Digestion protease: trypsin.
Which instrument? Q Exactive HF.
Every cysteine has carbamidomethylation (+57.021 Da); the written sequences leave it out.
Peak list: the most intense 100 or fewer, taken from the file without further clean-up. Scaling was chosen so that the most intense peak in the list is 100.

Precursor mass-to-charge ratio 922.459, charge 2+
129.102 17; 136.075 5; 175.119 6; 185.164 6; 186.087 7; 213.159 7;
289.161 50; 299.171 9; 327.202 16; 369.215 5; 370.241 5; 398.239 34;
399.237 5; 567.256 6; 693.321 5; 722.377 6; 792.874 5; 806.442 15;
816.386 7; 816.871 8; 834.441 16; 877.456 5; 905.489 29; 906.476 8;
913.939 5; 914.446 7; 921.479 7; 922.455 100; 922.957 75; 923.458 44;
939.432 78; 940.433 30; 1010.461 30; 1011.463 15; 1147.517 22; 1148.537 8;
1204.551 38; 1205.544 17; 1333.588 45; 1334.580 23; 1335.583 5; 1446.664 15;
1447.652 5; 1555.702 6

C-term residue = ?
Arginine (R).

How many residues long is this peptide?
Residues: 16.

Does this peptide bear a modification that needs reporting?
The answer is no.

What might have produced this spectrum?
VLNAIEGHAPFQYDNR
Confidence: 0.99

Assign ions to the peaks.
[(136.08, "Imm-Y"), (175.12, "y1"), (185.16, "a2"), (186.09, "internal NA"), (213.16, "b2"), (289.16, "y2"), (299.17, "internal LNA"), (327.20, "b3"), (370.24, "a4"), (398.24, "b4"), (567.26, "y4"), (816.39, "y14^2"), (834.44, "b8"), (905.49, "b9"), (913.94, "parent-NH3^2"), (914.45, "parent-NH3^2 M+1"), (922.46, "parent^2"), (922.96, "parent^2 M+1"), (923.46, "parent^2 M+2"), (939.43, "y7"), (940.43, "y7 M+1"), (1010.46, "y8"), (1011.46, "y8 M+1"), (1147.52, "y9"), (1204.55, "y10"), (1205.54, "y10 M+1"), (1333.59, "y11"), (1334.58, "y11 M+1"), (1335.58, "y11 M+2"), (1446.66, "y12")]

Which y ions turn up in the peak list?
y1, y2, y4, y7, y8, y9, y10, y11, y12 and y14.